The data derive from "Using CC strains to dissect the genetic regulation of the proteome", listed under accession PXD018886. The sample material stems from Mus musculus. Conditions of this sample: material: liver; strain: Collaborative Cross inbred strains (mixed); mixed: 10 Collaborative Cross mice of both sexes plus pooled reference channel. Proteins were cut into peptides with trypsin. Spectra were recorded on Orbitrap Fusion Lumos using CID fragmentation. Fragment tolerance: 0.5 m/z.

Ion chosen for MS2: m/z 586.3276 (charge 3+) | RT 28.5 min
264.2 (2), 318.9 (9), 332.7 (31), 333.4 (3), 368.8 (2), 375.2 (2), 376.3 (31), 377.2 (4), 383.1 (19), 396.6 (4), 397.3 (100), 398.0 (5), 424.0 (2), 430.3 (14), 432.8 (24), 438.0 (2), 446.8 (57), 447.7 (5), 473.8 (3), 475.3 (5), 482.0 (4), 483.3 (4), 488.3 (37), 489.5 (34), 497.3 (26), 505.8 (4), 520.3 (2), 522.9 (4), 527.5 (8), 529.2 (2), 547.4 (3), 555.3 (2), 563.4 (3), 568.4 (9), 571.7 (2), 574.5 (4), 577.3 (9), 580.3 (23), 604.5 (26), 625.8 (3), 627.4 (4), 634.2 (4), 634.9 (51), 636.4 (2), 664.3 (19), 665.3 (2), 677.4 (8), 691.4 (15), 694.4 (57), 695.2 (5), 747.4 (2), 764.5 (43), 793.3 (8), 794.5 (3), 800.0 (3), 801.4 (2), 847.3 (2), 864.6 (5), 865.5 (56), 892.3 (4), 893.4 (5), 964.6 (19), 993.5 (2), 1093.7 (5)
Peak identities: 376.3 is y1 +K[TMT6plex] | 604.5 is y3 +DI | 764.5 is y4 +C[Carbamidomethyl] | 383.1 is y4++ | 865.5 is y5 +T | 964.6 is y6 +V | 1093.7 is y7 +E | 547.4 is y7++ | 430.3 is b2 +[TMT6plex]-SL | 527.5 is b3 +P | 332.7 is b4++ +H | 397.3 is b5++ +E | 446.8 is b6++ +V | 993.5 is b7 +T | 497.3 is b7++ | 577.3 is b8++ +C[Carbamidomethyl] | 634.9 is b9++ +D | 691.4 is b10++ +I | 473.8 is y6-H2O++ | 488.3 is b7-H2O++ | 568.4 is b8-H2O++ | 664.3 is y9++ or b4 | 580.3 is precursor-H2O+++ | 377.2 is y1 isotope
First choice: [TMT6plex]-SLPHEVTC[Carbamidomethyl]DIK[TMT6plex]
Match probability: 0.99
Error: +0.8 ppm; Bonds covered: 9 of 10; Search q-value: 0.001; Source protein: Cytochrome P450 2C50 (Cyp2c50, Q91X77); Protein positions: 365-375; Neutral mass: 1755.961 Da; Termini: one end was not made by the enzyme